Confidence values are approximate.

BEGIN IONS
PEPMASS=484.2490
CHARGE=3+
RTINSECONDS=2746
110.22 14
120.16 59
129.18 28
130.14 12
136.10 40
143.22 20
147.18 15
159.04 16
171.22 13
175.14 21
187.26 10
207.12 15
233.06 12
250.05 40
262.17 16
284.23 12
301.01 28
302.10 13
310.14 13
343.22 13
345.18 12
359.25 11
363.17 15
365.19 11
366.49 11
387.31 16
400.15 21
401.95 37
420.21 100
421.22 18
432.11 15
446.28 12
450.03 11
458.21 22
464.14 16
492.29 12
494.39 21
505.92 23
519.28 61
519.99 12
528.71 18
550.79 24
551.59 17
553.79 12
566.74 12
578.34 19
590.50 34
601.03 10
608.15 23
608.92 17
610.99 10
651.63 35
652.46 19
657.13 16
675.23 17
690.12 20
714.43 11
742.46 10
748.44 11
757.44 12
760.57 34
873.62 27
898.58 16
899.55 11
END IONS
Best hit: NYYHIGIAVGTDK
Estimated confidence: almost certain
Mods: none | Chemical formula: C66H99N17O20 | Theoretical neutral mass: 1449.7252 Da | Precursor error: -0.0 ppm | Measured neutral mass: 1449.725 Da | Stretches of unproven order: N1-Y3
Fragment annotation: 110.22 is immonium H, 129.18 is y1-H2O, 136.10 is immonium Y, 147.18 is y1, 250.05 is a2, 262.17 is y2, 363.17 is y3, 420.21 is y4, 421.22 is y4 13C, 505.92 is y10²⁺, 519.28 is y5, 578.34 is b4, 590.50 is y6, 748.44 is b6, 760.57 is y8, 873.62 is y9

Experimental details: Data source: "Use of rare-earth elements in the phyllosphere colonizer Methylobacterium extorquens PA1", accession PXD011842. The sample analysed here came from Methylorubrum extorquens PA1. Experimental condition: strain: PA1; material: bacterial cells. Proteolytic enzyme: trypsin. Acquisition details: instrument Orbitrap Fusion, fragmentation HCD. Fragment masses are of low resolution, good to about 0.5 m/z.